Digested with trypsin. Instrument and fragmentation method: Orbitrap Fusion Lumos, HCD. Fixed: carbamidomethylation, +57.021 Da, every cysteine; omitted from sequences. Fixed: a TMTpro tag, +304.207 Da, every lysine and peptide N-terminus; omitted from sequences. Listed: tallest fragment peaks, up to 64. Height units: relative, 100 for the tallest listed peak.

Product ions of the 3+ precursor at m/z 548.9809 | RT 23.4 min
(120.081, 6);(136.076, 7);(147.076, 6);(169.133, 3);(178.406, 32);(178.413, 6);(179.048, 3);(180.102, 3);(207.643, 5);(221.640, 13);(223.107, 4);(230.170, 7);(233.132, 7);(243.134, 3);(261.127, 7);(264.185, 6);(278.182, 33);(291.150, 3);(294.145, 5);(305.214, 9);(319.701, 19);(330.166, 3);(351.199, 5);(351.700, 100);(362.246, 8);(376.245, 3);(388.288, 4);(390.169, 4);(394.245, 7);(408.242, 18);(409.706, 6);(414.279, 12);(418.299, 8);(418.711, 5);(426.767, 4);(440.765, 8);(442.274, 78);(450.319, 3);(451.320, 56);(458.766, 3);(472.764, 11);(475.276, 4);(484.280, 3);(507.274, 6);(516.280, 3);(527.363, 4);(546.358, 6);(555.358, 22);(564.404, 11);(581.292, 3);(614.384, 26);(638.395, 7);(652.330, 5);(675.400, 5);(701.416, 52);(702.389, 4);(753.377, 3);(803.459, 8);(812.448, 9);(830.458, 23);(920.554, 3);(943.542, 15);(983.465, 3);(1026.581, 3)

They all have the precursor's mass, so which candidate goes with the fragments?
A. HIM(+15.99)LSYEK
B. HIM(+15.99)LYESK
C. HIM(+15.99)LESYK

C.

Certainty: 0.99
Ion assignments: 136.08 is immonium Y, 221.64 is b1 2+, 233.13 is int IM(+15.99)-CO, 243.13 is int LE, 261.13 is int IM(+15.99), 278.18 is b2 2+, 305.21 is tag ion, 330.17 is int LES, 351.70 is b3 2+, 390.17 is int M(+15.99)LE, 408.24 is b4 2+, 414.28 is a1, 442.27 is b1, 451.32 is y1, 472.76 is b5 2+, 507.27 is b6-H2O 2+, 516.28 is b6 2+, 527.36 is a2, 555.36 is b2, 614.38 is y2, 638.40 is b3-CH4SO, 701.42 is y3, 702.39 is b3, 812.45 is y4-H2O, 830.46 is y4, 943.54 is y5, 1026.58 is y6-CH4SO